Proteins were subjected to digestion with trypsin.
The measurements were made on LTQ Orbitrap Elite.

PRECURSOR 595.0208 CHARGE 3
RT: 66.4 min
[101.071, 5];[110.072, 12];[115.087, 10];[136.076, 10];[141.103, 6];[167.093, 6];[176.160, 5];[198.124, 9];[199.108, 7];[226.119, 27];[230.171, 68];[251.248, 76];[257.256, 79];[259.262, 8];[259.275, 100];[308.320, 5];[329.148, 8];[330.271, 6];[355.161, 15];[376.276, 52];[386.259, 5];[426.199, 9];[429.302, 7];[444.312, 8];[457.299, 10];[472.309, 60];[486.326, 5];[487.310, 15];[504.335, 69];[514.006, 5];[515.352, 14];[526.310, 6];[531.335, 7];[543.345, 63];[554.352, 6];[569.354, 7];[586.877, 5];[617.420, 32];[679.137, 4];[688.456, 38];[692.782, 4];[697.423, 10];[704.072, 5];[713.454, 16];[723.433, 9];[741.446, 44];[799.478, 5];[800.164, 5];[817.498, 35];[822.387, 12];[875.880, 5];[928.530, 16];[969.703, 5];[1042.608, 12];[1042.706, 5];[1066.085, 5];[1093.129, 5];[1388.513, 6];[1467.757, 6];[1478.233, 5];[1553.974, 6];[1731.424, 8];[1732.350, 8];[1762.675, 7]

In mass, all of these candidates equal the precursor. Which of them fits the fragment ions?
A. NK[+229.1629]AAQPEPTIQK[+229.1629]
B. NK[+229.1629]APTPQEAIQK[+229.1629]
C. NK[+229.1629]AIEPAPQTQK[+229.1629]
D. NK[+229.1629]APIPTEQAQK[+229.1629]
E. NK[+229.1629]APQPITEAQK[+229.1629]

NK[+229.1629]APTPQEAIQK[+229.1629], labeled B.

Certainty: 0.99
What each peak is: 376.28 (y1); 504.34 (y2); 617.42 (y3); 688.46 (y4); 817.50 (y5); 1042.61 (y7); 472.31 (b2); 543.35 (b3); 741.45 (b5); 486.33 (y2-H2O); 487.31 (y2-NH3); 928.53 (y6-NH3); 723.43 (b5-H2O); 444.31 (a2); 515.35 (a3); 713.45 (a5); 198.12 (int PQ-CO); 199.11 (int PT); 226.12 (int PQ); 329.15 (int QEA); 355.16 (int PQE); 426.20 (int PQEA); 429.30 (int K[+229.1629]A); 101.07 (Q immonium); 230.17 (whole tag)